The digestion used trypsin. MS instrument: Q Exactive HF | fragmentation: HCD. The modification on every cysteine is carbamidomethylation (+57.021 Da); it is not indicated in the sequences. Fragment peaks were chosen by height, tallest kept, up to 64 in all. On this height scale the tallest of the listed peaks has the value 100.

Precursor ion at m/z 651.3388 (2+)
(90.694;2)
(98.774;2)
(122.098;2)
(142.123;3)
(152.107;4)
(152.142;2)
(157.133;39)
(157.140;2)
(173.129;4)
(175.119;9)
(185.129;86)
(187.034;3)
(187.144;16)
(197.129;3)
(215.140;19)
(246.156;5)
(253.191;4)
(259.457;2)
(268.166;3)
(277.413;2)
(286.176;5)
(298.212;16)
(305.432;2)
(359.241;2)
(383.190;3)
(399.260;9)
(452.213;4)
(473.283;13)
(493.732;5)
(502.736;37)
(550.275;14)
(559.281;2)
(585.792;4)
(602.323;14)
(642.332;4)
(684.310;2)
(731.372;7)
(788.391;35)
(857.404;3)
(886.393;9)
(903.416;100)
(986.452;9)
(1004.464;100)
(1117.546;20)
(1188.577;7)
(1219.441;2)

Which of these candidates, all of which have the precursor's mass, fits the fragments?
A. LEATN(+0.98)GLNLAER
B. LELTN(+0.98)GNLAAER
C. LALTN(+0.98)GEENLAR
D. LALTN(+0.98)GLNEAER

LALTN(+0.98)GEENLAR, option C. Tally of matched b and y ions: 3 for A, 2 for B, 17 for C and 13 for D.

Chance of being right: 99%
Fragment matches:
y8 903.416
y9 1004.464
b2 185.129
a2 157.133
y9^2 502.736
y7 788.391
y10 1117.546
internal LT 215.140
internal LT-CO 187.144
b3 298.212
y5 602.323
y10-H2O^2 550.275
y4 473.283
b4 399.260
y1 175.119
y8-NH3 886.393
y9-H2O 986.452
y11 1188.577
y6 731.372
internal ALT 286.176
y9-H2O^2 493.732
y2 246.156
precursor-H2O^2 642.332
y11-H2O^2 585.792
y8^2 452.213
internal ALT-H2O 268.166
internal LT-H2O 197.129
y10^2 559.281
y3 359.241